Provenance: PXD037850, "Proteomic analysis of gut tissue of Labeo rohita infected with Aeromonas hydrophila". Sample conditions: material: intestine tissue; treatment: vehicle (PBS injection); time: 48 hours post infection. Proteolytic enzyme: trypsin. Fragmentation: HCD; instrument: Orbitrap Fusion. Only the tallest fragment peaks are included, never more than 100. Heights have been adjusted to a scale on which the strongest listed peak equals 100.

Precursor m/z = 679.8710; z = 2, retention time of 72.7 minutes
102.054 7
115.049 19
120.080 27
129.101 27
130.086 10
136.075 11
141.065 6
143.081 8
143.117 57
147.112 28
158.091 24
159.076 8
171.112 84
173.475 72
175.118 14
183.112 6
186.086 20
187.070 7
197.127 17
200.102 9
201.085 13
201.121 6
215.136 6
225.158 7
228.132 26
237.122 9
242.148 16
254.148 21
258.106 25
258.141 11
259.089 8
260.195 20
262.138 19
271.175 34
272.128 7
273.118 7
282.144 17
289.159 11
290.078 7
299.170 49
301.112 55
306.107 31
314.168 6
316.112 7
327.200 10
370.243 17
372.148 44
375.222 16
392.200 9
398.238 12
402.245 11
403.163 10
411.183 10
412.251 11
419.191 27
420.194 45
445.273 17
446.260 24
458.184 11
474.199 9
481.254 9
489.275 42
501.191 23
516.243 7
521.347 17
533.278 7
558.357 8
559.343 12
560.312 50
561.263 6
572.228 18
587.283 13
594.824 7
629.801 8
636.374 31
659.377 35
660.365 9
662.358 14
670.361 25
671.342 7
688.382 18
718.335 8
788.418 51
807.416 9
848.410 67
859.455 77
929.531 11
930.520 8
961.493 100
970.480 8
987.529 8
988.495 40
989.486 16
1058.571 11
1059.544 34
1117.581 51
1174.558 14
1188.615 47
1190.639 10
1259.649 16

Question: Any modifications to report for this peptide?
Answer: Yes. Modification entry: carbamidomethylation on C7.

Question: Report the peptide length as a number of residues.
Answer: It has 13 residues.

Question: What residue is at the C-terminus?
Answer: The residue is lysine (K).

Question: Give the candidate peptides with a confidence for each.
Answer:
- VAAGVLC[Carbamidomethyl]ELALDK [secure]

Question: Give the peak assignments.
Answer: Imm-E = 102.054 | y1-H2O = 129.101 | y1-NH3 = 130.086 | a2 = 143.117 | y1 = 147.112 | b2 = 171.112 | int(AAG) = 200.102 | int(AGV) = 228.132 | b3 = 242.148 | y2 = 262.138 | a4 = 271.175 | b4 = 299.170 | int(ELA) = 314.168 | a5 = 370.243 | y3 = 375.222 | b5 = 398.238 | int(LC[Carbamidomethyl]E) = 403.163 | y4 = 446.260 | int(C[Carbamidomethyl]ELA) = 474.199 | y8++ = 481.254 | int(LC[Carbamidomethyl]EL) = 516.243 | y5 = 559.343 | y6-H2O = 670.361 | b7 = 671.342 | y6 = 688.382 | y7 = 848.410 | y8 = 961.493 | y10 = 1117.581 | y11 = 1188.615 | y12 = 1259.649